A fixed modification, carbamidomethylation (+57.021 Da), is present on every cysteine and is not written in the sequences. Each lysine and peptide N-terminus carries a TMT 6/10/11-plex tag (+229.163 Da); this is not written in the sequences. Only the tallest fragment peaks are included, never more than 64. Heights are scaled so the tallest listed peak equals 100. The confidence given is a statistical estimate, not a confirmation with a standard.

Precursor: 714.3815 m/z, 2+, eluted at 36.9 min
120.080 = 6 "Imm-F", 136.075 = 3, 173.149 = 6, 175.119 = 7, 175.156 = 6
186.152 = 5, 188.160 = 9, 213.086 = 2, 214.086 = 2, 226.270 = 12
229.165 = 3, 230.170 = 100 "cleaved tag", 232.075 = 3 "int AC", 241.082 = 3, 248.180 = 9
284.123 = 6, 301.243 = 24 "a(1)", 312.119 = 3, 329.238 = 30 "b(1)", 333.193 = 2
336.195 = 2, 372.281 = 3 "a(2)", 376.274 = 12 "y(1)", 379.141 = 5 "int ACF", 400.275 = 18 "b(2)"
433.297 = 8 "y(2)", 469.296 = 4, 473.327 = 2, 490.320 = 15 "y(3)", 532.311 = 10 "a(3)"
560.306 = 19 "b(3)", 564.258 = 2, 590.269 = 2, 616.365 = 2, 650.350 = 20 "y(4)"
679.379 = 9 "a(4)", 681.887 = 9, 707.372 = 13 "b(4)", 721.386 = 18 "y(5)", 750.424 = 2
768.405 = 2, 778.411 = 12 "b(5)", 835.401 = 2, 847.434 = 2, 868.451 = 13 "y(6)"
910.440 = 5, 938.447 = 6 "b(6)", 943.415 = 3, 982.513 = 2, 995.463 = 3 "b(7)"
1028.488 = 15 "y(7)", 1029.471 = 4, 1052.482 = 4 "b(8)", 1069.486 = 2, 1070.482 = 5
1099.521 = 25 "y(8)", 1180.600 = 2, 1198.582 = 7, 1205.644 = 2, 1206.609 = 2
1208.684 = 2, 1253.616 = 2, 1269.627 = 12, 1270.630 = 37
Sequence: VACFACGGK
Confidence in the match: very high
Modifications: only the fixed ones
Monoisotopic mass: 1426.7467 Da
Bonds covered: 8 of 8
Order not fixed by the main ion series: none

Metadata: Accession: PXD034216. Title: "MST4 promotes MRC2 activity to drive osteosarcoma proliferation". Source species: Homo sapiens. Sample details: strain: SaOS-2; material: osteosarcoma cells; tmt mix: MST4 overexpression and empty vector control, three replicates each. Protein cleavage by trypsin. The spectra come from Orbitrap Fusion, and fragmentation was by HCD.